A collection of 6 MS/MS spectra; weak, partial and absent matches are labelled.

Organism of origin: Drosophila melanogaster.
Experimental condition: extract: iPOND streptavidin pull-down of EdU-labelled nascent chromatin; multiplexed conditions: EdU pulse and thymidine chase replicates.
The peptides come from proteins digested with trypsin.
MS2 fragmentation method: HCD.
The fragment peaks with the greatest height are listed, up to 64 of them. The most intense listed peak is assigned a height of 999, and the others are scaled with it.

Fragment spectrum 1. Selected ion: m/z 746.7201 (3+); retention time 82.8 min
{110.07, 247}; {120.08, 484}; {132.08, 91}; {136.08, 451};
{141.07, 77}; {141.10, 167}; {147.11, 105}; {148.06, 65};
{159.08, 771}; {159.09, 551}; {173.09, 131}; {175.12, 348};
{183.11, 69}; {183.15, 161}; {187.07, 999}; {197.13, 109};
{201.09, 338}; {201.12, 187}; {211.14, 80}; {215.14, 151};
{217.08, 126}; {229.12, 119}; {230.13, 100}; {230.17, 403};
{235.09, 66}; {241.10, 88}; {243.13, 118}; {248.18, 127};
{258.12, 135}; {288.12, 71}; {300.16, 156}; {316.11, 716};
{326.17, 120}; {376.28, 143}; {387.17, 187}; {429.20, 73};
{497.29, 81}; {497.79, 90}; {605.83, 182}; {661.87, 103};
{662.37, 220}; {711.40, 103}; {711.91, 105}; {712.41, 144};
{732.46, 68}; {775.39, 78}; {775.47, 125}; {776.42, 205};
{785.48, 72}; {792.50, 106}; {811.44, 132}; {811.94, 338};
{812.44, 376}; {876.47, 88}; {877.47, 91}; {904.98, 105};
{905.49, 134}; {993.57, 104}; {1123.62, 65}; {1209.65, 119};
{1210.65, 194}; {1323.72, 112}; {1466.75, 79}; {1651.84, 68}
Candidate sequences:
#1 [TMT6plex]-DFLSADTC[Carbamidomethyl]GGVELLALNGR at M+1 (uncertain)
Fragment assignments:
immonium F	120.08
tag ion	230.17
y1+	175.12

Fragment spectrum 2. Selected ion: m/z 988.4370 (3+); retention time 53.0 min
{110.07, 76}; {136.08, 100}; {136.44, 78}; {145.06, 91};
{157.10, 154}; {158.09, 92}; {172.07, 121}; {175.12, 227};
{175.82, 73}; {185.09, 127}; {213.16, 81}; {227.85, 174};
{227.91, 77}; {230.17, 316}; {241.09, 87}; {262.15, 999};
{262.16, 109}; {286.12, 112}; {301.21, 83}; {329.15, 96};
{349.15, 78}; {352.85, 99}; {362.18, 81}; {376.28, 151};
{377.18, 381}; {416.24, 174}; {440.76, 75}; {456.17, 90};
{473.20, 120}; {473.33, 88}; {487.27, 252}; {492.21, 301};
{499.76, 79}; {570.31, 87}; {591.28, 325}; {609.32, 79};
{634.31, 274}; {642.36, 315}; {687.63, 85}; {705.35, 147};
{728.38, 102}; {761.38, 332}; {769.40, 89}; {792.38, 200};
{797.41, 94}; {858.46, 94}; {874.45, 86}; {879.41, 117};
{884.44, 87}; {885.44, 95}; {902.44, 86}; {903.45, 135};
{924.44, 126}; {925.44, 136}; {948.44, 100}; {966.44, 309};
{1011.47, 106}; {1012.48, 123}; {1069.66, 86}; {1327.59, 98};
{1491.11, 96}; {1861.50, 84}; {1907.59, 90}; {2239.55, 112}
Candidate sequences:
#1 [TMT6plex]-ADAM[Oxidation]ASSSPSGSGGGGNGGNSSYGLVDDSR at M+1 (secure)
Modified residues: a TMT 6/10/11-plex tag on the N-terminus and oxidation on M4; Elemental formula: C113[13C]4H185N36[15N]O51S; Matched intensity: 67%; Cleavages seen: 16 of 29; Protein: LD01461p (CG17014, Q95RY2); Location: 50-79
Fragment assignments:
y2+	262.15
y3+	377.18
y7+	761.38
y5+	591.28
tag ion	230.17
b8+	966.44
y4+	492.21
b4+	634.31
b3+	487.27
y1+	175.12
b6+	792.38
b2+	416.24
int SP-CO	157.10
b5+	705.35
y8+ iso1	925.44
b8-CH4SO+ iso1	903.45
int SP	185.09
y8+	924.44
y9+ iso1	1012.48
int GN	172.07
b7+	879.41
int GGGN	286.12
y9+	1011.47
b6-CH4SO+	728.38
b8-H2O+	948.44
immonium Y	136.08
int SPSG	329.15
y1-NH3+	158.09
int SG	145.06
b4-CH4SO+	570.31
b8-CH4SO+	902.44
b1+	301.21
int LV	213.16

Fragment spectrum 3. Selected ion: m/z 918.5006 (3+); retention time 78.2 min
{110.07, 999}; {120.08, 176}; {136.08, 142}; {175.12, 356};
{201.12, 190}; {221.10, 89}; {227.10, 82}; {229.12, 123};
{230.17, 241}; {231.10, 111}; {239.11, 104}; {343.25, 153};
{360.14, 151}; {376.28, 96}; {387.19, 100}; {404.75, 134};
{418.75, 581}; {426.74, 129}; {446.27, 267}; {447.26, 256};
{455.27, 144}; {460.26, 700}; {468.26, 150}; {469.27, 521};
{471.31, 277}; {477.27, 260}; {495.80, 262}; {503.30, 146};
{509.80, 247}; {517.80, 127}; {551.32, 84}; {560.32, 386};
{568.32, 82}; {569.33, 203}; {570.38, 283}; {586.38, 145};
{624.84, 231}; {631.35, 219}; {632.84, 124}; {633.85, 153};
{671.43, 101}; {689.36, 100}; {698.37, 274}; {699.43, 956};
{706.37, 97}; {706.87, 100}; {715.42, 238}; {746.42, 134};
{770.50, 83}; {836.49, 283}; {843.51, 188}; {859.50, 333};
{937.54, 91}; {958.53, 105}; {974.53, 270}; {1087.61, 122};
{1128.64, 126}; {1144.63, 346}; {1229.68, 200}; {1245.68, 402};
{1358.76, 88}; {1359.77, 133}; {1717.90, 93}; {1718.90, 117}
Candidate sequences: no confident match

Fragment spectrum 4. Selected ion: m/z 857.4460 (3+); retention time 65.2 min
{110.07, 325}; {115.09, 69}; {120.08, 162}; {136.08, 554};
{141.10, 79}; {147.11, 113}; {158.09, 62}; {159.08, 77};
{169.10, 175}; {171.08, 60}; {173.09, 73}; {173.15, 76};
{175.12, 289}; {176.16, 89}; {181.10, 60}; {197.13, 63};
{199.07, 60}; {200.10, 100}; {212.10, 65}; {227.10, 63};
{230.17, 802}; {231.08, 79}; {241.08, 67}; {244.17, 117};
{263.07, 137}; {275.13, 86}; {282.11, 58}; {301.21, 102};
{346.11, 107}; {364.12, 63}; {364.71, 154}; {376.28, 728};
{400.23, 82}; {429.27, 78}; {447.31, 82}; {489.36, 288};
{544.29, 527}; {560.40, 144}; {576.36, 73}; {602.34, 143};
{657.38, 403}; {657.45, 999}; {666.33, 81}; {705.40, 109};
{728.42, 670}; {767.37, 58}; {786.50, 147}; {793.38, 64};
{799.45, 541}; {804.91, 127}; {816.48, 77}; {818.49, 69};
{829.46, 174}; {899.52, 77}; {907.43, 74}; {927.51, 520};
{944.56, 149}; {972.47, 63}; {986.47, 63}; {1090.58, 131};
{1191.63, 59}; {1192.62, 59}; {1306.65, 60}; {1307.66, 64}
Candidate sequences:
#1 [TMT6plex]-AQDLAAQYTDM[Oxidation]TASAEPAIK[TMT6plex] at M+1 (secure)
Modified residues: a TMT 6/10/11-plex tag on the N-terminus, oxidation on M11 and a TMT 6/10/11-plex tag on K20; Elemental formula: C105[13C]8H183N25[15N]2O38S; Matched intensity: 70%; Cleavages seen: 16 of 19
Fragment assignments:
y4+	657.45
tag ion	230.17
y1+	376.28
b5+	728.42
immonium Y	136.08
b6+	799.45
b3+	544.29
b7+	927.51
b4+	657.38
y2+	489.36
int PA	169.10
y7+	944.56
y5+	786.50
y3+	560.40
int DM[Oxidation]	263.07
b8+	1090.58
int TDM[Oxidation]-H2O	346.11
b1+	301.21
int AQ	200.10
int PA-CO	141.10
b2+	429.27
a7+	899.52
int AS	159.08
int TA	173.09
b10+ iso1	1307.66
int TDM[Oxidation]	364.12
int EP	227.10
b10+	1306.65
b9+	1191.63
b9+ iso1	1192.62

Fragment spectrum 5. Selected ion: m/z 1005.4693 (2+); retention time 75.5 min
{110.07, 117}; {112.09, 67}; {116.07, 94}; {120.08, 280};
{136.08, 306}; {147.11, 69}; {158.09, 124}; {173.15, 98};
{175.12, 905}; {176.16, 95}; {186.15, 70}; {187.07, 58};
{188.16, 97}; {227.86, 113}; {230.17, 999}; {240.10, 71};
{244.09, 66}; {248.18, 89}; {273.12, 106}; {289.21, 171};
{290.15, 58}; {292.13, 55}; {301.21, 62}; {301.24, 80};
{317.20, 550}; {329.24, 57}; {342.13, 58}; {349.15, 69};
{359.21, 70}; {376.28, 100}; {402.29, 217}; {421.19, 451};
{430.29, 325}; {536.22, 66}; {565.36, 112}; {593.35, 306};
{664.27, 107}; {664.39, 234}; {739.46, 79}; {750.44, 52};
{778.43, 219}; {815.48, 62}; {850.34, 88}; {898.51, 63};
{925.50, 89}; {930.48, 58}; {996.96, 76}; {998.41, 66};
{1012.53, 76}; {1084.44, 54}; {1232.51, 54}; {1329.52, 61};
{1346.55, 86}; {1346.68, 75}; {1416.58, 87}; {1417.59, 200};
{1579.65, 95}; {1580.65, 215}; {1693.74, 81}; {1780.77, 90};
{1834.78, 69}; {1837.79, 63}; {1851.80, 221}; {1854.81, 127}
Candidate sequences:
#1 [TMT6plex]-SIYANFSFGEQDMDR at M+1 (secure)
Modified residues: a TMT 6/10/11-plex tag on the N-terminus; Elemental formula: C85[13C]4H130N21[15N]O29S; Matched intensity: 72%; Cleavages seen: 13 of 14; Protein: 2-oxoglutarate dehydrogenase, mitochondrial (Ogdh1, A8JNU6); Location: 165-179
Fragment assignments:
tag ion	230.17
y1+	175.12
b1+	317.20
y3+	421.19
b2+	430.29
immonium Y	136.08
b3+	593.35
immonium F	120.08
b4+	664.39
b5+	778.43
a2+	402.29
y13+ iso1	1580.65
y12+ iso1	1417.59
a1+	289.21
y1-NH3+	158.09
a3+	565.36
y5+	664.27
y2-NH3+	273.12
y13+	1579.65
b6+	925.50
y7+	850.34
y12+	1416.58
b7+	1012.53
int YAN	349.15
immonium R-NH3	112.09
int QD	244.09
y4+	536.22
y2+	290.15
int GE	187.07
int SFG	292.13
y9+	1084.44
a5+	750.44

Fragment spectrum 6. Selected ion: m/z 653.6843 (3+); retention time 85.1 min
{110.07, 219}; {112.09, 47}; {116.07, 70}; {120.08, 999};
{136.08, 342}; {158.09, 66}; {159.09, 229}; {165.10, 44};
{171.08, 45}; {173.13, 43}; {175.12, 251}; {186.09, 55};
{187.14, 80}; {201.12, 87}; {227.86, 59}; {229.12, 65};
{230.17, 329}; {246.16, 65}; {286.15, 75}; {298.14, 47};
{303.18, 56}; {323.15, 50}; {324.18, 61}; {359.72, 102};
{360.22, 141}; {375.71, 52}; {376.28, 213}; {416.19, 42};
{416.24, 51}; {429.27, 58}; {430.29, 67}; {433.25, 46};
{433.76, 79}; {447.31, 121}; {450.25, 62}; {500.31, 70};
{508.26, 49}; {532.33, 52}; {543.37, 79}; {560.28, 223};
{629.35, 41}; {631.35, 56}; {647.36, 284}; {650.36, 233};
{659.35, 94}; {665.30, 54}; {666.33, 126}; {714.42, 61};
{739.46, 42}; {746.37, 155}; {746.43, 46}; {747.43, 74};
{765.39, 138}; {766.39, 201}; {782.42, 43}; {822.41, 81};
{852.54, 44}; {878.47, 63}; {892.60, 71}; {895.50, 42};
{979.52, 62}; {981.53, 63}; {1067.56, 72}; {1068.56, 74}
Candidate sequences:
#1 [TMT6plex]-KSSDVFSTIDSIFQR (favoured)
#2 K[TMT6plex]SSDVFSTIDSIFQR (outside chance)
Same sequence; the site is what is uncertain.
Protein: Adenylate kinase 2 (Ak2, Q9U915); Location: 218-232
Fragment assignments under the best match:
immonium F	120.08
tag ion	230.17
b4+	647.36
y1+	175.12
y5+	650.36
y6+	765.39
y2-NH3+	286.15
y1-NH3+	158.09
y7+	878.47
y8+	979.52
y3+	450.25
b4++	324.18
y2+	303.18
b3+	532.33
immonium R-NH3	112.09
b5+	746.43
b4-H2O+	629.35